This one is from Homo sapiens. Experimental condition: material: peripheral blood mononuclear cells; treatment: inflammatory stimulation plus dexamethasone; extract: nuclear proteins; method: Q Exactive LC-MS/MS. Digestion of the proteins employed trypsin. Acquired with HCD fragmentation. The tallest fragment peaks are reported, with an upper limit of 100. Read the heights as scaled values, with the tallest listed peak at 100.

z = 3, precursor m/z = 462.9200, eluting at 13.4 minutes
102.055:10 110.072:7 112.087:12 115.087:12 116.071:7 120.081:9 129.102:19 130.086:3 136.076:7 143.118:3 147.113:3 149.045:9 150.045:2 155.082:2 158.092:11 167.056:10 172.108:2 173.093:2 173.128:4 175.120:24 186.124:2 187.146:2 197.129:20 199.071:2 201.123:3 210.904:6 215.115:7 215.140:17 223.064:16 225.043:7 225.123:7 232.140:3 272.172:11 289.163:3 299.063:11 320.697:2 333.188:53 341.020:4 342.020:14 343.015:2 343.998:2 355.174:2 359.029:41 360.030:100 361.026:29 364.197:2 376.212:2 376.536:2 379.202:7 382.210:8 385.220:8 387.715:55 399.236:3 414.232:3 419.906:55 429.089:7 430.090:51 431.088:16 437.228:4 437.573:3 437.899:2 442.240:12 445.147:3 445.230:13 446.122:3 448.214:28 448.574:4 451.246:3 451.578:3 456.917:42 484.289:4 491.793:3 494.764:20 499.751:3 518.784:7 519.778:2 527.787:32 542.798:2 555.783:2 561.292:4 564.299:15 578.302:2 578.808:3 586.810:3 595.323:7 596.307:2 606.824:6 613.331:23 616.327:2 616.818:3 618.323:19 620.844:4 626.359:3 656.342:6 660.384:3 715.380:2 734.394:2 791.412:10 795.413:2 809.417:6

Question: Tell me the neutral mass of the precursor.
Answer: It is 1385.738 Da, since (m/z − 1.00728) × 3 gives that value.

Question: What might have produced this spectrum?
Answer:
1) ELRVN(deam)RGLDTGR (0.99)

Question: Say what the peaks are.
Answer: {"102.06": "a1", "112.09": "imm(R-NH3)", "158.09": "y1-NH3", "175.12": "y1", "215.12": "y2-NH3", "215.14": "a2", "225.12": "b2-H2O", "232.14": "y2", "333.19": "y3", "376.21": "b6-H2O 2+", "379.20": "y7-NH3 2+", "382.21": "b3-NH3", "385.22": "b6 2+", "387.72": "y7 2+", "399.24": "b3", "419.91": "y11 3+", "442.24": "int N(deam)RGL", "445.23": "y8 2+", "448.21": "y4", "456.92": "prec-H2O 3+", "484.29": "int LRVN(deam)", "494.76": "y9 2+", "518.78": "b9-H2O 2+", "527.79": "b9 2+", "564.30": "y10-NH3 2+", "595.32": "b5-H2O", "596.31": "b5-NH3", "606.82": "b11 2+", "613.33": "b5", "618.32": "y6", "620.84": "y11-NH3 2+"}